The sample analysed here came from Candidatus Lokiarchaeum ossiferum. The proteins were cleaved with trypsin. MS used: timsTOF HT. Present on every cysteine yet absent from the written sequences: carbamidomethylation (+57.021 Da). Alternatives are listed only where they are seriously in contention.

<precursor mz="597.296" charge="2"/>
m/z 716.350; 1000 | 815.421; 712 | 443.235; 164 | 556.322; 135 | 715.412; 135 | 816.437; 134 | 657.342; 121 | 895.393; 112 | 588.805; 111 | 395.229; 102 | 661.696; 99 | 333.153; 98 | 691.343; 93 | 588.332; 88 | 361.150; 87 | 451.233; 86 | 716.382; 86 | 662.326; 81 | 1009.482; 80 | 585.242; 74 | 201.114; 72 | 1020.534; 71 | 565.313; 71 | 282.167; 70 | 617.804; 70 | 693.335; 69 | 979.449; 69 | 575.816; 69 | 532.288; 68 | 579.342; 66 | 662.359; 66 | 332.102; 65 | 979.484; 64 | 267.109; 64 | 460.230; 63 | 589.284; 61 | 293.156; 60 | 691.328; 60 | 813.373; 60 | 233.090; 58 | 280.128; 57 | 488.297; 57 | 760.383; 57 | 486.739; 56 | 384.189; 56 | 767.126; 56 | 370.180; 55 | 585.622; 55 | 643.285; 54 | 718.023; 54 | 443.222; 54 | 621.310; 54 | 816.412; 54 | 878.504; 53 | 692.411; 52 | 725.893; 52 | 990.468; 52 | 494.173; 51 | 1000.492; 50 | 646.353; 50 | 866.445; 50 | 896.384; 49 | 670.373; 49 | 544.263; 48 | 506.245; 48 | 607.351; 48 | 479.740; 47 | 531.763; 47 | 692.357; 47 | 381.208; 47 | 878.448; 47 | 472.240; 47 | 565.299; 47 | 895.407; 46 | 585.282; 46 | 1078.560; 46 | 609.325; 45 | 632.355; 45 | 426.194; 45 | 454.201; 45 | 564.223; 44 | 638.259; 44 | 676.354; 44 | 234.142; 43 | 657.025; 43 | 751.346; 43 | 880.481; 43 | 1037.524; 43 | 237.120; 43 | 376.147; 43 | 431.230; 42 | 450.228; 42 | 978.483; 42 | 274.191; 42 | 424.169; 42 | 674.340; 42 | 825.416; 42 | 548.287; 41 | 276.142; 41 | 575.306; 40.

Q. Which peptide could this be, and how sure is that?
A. GGTYVCINGPR (98%)

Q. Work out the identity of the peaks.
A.
- b4-H2O+, 361.15
- y4+, 443.24
- y9-NH3++, 531.76
- y5+, 556.32
- b6+, 638.26
- y6+, 716.35
- b7+, 751.35
- y7+, 815.42
- y8+, 978.48

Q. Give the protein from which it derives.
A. S-methyl-5'-thioadenosine phosphorylase (mtnP, A0ABY6HSH6), residues 157 to 167.

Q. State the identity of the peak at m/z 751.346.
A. m/z 751.346 is b7+: the first 7 residues (GGTYVCI), charge 1+.

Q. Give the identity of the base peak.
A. Identity of m/z 716.350: y6+ - the last 6 residues (CINGPR), charge 1+.